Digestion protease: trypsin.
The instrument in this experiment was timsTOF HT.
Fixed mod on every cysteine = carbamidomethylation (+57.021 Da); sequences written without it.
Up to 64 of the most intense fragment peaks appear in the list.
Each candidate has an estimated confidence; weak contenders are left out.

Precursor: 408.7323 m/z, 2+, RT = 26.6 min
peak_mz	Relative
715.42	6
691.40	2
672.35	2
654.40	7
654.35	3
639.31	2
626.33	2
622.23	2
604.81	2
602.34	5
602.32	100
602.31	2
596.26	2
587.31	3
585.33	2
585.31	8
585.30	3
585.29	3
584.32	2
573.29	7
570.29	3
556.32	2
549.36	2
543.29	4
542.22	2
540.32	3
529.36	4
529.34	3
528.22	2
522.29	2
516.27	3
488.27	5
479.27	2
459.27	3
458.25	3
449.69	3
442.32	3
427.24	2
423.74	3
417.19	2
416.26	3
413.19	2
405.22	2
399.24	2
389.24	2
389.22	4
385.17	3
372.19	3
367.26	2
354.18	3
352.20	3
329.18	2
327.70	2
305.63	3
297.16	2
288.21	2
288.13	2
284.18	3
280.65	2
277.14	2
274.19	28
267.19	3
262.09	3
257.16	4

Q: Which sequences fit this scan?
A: TINVDVR
Chance of being right: 99%

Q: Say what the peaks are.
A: y2 = 274.19, y3 = 389.22, y4 = 488.27, y5 = 602.32, y6 = 715.42, b3 = 329.18, b5 = 543.29, y2-NH3 = 257.16, y3-NH3 = 372.19, y5-H2O = 584.32, y5-NH3 = 585.30

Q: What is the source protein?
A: Dipeptidyl-peptidase (D1631_02790, A0A3M7TD27), residues 678 to 684 (shared; other genes: 1).

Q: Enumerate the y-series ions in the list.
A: y2, y3, y4, y5 and y6.